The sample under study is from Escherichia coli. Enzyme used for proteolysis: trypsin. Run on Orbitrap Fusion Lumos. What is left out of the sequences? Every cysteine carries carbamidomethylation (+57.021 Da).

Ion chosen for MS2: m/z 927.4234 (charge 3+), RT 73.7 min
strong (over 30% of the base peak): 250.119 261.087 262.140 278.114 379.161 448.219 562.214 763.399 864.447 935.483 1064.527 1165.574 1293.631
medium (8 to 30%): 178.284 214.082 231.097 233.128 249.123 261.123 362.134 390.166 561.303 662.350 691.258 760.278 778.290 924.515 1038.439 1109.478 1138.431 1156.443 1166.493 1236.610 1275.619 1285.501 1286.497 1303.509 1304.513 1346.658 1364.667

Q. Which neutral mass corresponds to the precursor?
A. A neutral mass of 2779.248 Da follows from (m/z − 1.00728) × 3.

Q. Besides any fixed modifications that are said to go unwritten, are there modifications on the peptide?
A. No, nothing to report.

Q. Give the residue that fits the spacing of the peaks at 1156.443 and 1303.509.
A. The gap comes to 147.066. The residue that fits is phenylalanine (F), residue mass 147.068.

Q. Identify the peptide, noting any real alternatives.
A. NYTPYEGDESFLAGATEATTTLWDK [almost certain]

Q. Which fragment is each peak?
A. int(TE) = 231.097, int(PY-CO) = 233.128, a2 = 250.119, b2-NH3 = 261.087, int(PY) = 261.123, y2 = 262.140, b2 = 278.114, b3-NH3 = 362.134, b3 = 379.161, int(PYE) = 390.166, y3 = 448.219, y4 = 561.303, int(PYEGD) = 562.214, y5 = 662.350, int(PYEGDE) = 691.258, y6 = 763.399, y7 = 864.447, y8 = 935.483, y9 = 1064.527, b10-H2O = 1138.431, b10 = 1156.443, y10 = 1165.574, y11 = 1236.610, y12-H2O = 1275.619, b11-H2O = 1285.501, b11-H2O iso1 = 1286.497, y12 = 1293.631, b11 = 1303.509, b11 iso1 = 1304.513, y13-H2O = 1346.658, y13 = 1364.667

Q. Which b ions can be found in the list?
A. b2, b3, b10 and b11.

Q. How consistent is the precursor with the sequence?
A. The computed m/z is 927.4240; the error is therefore -0.6 ppm.

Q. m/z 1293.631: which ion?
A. The peak at m/z 1293.631 comes from y12, that is, the last 12 residues (GATEATTTLWDK), charge 1+.

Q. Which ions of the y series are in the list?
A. y2, y3, y4, y5, y6, y7, y8, y9, y10, y11, y12 and y13.